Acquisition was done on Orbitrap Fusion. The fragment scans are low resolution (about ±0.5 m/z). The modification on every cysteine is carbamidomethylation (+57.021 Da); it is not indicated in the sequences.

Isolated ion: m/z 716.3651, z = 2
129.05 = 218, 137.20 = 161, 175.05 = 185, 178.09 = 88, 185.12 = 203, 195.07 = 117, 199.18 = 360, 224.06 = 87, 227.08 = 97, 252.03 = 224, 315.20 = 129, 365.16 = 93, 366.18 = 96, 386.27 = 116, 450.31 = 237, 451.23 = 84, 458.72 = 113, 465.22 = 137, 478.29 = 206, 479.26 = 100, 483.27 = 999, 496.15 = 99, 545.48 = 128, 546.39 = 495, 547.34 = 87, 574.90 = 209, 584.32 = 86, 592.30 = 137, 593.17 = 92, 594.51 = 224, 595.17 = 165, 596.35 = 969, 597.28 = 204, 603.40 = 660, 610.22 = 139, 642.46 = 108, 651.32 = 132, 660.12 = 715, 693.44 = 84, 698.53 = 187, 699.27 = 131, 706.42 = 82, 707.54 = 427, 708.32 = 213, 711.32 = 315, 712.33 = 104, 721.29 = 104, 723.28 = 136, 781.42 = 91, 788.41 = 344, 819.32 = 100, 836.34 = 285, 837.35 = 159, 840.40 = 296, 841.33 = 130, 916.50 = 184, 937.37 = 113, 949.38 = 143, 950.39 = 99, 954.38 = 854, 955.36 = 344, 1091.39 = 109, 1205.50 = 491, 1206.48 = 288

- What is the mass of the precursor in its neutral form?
  M = (m/z − 1.00728) × 2 = 1430.716 Da.

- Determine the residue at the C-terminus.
  Residue: arginine (R).

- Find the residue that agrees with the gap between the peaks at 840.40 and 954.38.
  Taking the difference yields 113.98, in agreement with asparagine (N), residue mass 114.04.

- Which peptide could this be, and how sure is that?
  LLGGHNEDLPSNR(+10)
Confidence in the match: very high, 99%
Competing matches: none

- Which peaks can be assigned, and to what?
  [(185.12, "y_1"), (199.18, "a_2"), (227.08, "b_2"), (386.27, "y_3"), (450.31, "a_5"), (465.22, "y_4-H2O"), (478.29, "b_5"), (483.27, "y_4"), (546.39, "y_9^2"), (574.90, "y_10^2"), (592.30, "b_6"), (596.35, "y_5"), (597.28, "y_5 13C"), (603.40, "y_11^2"), (660.12, "y_12^2"), (707.54, "precursor-H2O^2"), (711.32, "y_6"), (712.33, "y_6 13C"), (721.29, "b_7"), (819.32, "b_8-NH3"), (836.34, "b_8"), (837.35, "b_8 13C"), (840.40, "y_7"), (841.33, "y_7 13C"), (937.37, "y_8-NH3"), (949.38, "b_9"), (950.39, "b_9 13C"), (954.38, "y_8"), (955.36, "y_8 13C"), (1091.39, "y_9"), (1205.50, "y_11"), (1206.48, "y_11 13C")]

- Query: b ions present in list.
  b2, b5, b6, b7, b8 and b9.